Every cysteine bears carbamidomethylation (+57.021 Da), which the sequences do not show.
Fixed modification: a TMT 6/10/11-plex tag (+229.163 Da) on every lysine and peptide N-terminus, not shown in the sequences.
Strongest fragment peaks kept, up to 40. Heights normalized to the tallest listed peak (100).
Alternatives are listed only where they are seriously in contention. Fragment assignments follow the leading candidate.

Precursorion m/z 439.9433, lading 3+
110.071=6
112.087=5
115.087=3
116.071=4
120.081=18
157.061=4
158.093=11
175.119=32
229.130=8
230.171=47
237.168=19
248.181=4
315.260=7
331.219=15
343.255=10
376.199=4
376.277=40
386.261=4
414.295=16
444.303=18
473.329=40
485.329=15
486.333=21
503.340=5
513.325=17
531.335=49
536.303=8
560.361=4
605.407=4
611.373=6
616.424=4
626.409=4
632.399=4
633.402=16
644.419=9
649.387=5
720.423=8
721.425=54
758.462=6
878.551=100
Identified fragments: 230.171 is tag ion; 237.168 is y2++; 331.219 is b1; 376.277 is y1; 444.303 is b2; 473.329 is y2; 503.340 is a3; 513.325 is b3-H2O; 531.335 is b3; 560.361 is y3; 616.424 is a4; 626.409 is b4-H2O; 644.419 is b4; 758.462 is b5
Best candidate: TISINSPK
Posterior probability: 99%
PTMs: only the fixed ones; Elemental formula: C53[13C]8H106N12[15N]2O17; Theoretical neutral mass: 1316.8069 Da; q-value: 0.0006; Source protein: PHD and RING finger domain-containing protein 1 (PHRF1, Q9P1Y6); Position in protein: 862-869; Protein's organism: Homo sapiens; Measured neutral mass: 1316.808 Da; Residues whose order the peaks leave open: none

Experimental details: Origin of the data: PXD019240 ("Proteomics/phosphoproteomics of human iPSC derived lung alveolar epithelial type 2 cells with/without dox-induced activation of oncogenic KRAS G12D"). The sample was sourced from Homo sapiens. Conditions of this sample: strain: iPSC line with NKX2-1 GFP and SFTPC tdTomato reporters; material: iPSC-derived alveolar epithelial type 2 cells; genotype: doxycycline-inducible KRAS G12D in AAVS1; extract: whole proteome; tmt mix: doxycycline vs vehicle. For digestion, trypsin was used. Acquisition instrument: Q Exactive HF-X. Where isotope peaks gave a fragment's charge, it was converted to its singly charged m/z.